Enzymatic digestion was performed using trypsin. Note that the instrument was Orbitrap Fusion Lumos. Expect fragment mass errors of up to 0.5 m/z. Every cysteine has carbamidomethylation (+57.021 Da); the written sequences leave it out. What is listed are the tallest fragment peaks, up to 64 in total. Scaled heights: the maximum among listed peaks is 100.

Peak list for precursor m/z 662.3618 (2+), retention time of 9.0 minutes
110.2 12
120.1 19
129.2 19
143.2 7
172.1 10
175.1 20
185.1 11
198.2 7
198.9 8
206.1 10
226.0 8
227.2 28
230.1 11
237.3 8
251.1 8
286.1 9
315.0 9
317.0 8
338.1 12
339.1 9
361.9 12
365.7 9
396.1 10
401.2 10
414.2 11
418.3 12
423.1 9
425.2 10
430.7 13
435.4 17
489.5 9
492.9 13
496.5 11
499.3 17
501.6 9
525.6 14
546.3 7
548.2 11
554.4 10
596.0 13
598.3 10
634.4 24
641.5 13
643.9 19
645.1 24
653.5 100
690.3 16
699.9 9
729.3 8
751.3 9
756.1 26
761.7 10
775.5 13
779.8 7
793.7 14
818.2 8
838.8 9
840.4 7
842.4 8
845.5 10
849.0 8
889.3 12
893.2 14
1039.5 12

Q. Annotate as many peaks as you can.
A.
- 653.5: parent-H2O++
- 634.4: y5+
- 175.1: y1+
- 120.1: F immonium
- 499.3: a4+
- 435.4: y3+
- 690.3: b5+
- 1039.5: y8+
- 414.2: b3+
- 598.3: y9++
- 546.3: y4-NH3+

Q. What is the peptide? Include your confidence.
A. QRELYAQFLR (secure, 99%)

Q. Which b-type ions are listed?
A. b3 and b5.